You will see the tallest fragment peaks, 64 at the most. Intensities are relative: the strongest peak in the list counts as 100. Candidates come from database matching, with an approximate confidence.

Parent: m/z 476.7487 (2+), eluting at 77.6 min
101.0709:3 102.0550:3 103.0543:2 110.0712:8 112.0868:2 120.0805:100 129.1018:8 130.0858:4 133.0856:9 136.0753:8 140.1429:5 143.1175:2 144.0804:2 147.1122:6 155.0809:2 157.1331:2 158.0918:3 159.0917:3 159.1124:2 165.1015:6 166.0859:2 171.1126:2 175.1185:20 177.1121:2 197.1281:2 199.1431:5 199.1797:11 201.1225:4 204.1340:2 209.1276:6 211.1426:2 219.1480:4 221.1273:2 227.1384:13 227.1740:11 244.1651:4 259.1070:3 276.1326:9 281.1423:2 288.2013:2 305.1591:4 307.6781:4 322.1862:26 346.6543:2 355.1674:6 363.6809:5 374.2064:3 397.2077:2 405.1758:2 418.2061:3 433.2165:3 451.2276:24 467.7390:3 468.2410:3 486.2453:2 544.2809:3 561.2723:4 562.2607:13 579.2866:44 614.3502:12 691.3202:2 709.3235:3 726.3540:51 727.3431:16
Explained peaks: 175.1185 = y1 +R; 322.1862 = y2 +F; 451.2276 = y3 +E; 579.2866 = y4 +Q; 726.3540 = y5 +F; 363.6809 = y5++; 227.1384 = b2 +[Formyl]-VV; 374.2064 = b3 +F; 158.0918 = y1-NH3; 305.1591 = y2-NH3; 433.2165 = y3-H2O; 561.2723 = y4-H2O; 562.2607 = y4-NH3; 281.1423 = y4-H2O++; 709.3235 = y5-NH3; 355.1674 = y5-NH3++; 209.1276 = b2-H2O; 199.1431 = a2; 467.7390 = p-H2O++; 276.1326 = FQ internal; 405.1758 = FQE internal; 101.0709 = immonium Q; 102.0550 = immonium E; 112.0868 = immonium R-NH3; 120.0805 = immonium F; 468.2410 = p-H2O++ 13C
Candidate: [Formyl]-VVFQEFR - highly likely, 85%
PTMs: formylation on the N-terminus
Formula: C45H65N11O12
Theoretical neutral mass: 951.4814 Da
Mass error: +1.5 ppm
Matched intensity: 68%
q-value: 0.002

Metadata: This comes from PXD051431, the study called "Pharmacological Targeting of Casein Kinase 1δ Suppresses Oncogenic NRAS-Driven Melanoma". Organism(s): Homo sapiens. Sample details: material: cells; treatment: bait: FLAG-S-USP46; extract: tandem affinity purification (anti-FLAG then S-protein). Proteolysis: trypsin. Spectra from Q Exactive, fragmentation method HCD.